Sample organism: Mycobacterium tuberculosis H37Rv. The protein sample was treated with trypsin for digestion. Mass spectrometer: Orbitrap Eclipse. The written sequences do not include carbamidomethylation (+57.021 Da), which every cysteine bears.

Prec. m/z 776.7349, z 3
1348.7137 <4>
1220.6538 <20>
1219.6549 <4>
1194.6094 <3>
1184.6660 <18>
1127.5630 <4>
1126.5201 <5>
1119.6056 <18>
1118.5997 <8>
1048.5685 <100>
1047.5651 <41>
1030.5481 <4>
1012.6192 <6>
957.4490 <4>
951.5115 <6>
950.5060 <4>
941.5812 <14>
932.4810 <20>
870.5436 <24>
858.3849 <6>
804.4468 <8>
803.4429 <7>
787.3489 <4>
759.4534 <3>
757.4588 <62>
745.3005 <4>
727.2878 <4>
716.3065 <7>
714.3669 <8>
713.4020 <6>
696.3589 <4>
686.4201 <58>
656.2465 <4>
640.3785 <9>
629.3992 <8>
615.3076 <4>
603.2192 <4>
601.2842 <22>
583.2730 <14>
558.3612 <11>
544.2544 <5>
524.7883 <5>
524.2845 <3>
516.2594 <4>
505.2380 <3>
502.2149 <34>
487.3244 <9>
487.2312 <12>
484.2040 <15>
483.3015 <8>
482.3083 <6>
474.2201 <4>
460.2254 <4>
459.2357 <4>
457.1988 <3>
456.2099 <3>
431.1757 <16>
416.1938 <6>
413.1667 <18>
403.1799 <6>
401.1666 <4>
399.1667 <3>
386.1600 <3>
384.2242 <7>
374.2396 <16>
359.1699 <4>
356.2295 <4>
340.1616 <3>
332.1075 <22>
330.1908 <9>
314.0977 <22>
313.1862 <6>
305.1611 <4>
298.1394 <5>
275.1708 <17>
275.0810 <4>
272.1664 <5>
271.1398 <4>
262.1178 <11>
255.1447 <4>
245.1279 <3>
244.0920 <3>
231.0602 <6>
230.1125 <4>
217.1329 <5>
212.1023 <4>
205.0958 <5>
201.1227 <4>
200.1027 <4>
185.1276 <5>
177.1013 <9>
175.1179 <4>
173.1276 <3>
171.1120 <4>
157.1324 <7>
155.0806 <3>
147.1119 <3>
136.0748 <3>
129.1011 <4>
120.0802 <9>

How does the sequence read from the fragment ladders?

Precursor: m/z 776.7349; charge: 3+; neutral mass: 2327.183 Da.

y series (read from the C-terminus; start 19.018, water plus a proton):
y1 147.1119: +128.0941 = K
y ion 275.1708: +128.0589 = tentatively Q, or A + G, order unknown
y ion 374.2396: +99.0688 = V
y ion 487.3244: +113.0848 = L/I
y ion 558.3612: +71.0368 = A
y ion 629.3992: +71.0380 = A
y ion 686.4201: +57.0209 = G
y ion 757.4588: +71.0387 = A
y ion 870.5436: +113.0848 = L/I
y ion 941.5812: +71.0376 = A
y ion 1012.6192: +71.0380 = A
y ion 1184.6660: +172.0468 = tentatively D + G, order unknown
From the last y ion up to MH+: 1143.52 = a gap (residues unknown)

Series: b; read from: N-terminus; start: a proton (1.007):
b2 231.0602: +230.0529 = a gap consistent with D + D
b3 332.1075: +101.0473 = T
b4 431.1757: +99.0682 = V
b5 502.2149: +71.0392 = A
b6 601.2842: +99.0693 = V
b7 714.3669: +113.0827 = L/I

Joining the ladders at b 714.3669 and y 1184.6660: 430.16 = a gap (residues unknown)

Together the steps give (230.0529 Da)TVAVL(430.16 Da)(172.0468 Da)AALAGAALV(128.0589 Da)K, with each open stretch written as its mass. I and L are not distinguished.

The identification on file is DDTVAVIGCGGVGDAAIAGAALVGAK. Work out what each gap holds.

DD weighs 230.054, for the gap of 230.0529.
GC[Carbamidomethyl]GGV weighs 430.163, for the gap of 430.16.
GD weighs 172.048, for the gap of 172.0468.
GA weighs 128.059, for the gap of 128.0589.
Calculated mass 2327.179 Da; observed 2327.183 Da.

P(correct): 99%
Ion assignments: 147.1119 (y1); 275.1708 (y3); 374.2396 (y4); 487.3244 (y5); 558.3612 (y6); 629.3992 (y7); 686.4201 (y8); 757.4588 (y9); 870.5436 (y10); 941.5812 (y11); 1012.6192 (y12); 1184.6660 (y14); 231.0602 (b2); 332.1075 (b3); 431.1757 (b4); 502.2149 (b5); 601.2842 (b6); 714.3669 (b7); 129.1011 (y1-H2O); 201.1227 (y2-NH3); 356.2295 (y4-H2O); 314.0977 (b3-H2O); 413.1667 (b4-H2O); 484.2040 (b5-H2O); 583.2730 (b6-H2O); 696.3589 (b7-H2O); 1126.5201 (b12-H2O); 403.1799 (a4); 474.2201 (a5); 157.1324 (AI-CO internal); 171.1120 (VA internal); 185.1276 (AI internal); 200.1027 (AGA internal); 244.0920 (GDA internal); 271.1398 (GGVG internal); 275.0810 (GCG internal); 313.1862 (AIAG internal)